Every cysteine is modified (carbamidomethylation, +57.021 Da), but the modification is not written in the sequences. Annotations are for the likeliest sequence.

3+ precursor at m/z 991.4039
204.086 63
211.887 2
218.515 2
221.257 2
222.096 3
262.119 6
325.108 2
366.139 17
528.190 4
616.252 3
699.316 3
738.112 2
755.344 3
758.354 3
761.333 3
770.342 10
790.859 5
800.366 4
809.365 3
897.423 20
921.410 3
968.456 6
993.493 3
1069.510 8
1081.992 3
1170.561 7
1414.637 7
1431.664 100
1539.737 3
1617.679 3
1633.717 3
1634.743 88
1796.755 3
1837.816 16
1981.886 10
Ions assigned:
y(5)	616.252
y(7)	800.366
y(8)	897.423
y(9)	968.456
y(10)	1069.510
y(11)	1170.561
b(2)	262.119
oxonium HexNAc	204.086
oxonium HexHexNAc	366.139
oxonium Hex2HexNAc	528.190
Y0	1431.664
Y1	1634.743
Y2	1837.816
Peptide candidates:
- N(HexNAc2Hex7)FTTAPAICHDGK, probable, 90%
Mass error: +0.0 ppm

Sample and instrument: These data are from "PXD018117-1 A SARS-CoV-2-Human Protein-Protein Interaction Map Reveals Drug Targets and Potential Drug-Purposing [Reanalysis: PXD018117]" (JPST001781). Peptides were generated by digestion with trypsin. Mass spectrometer: Q Exactive Plus.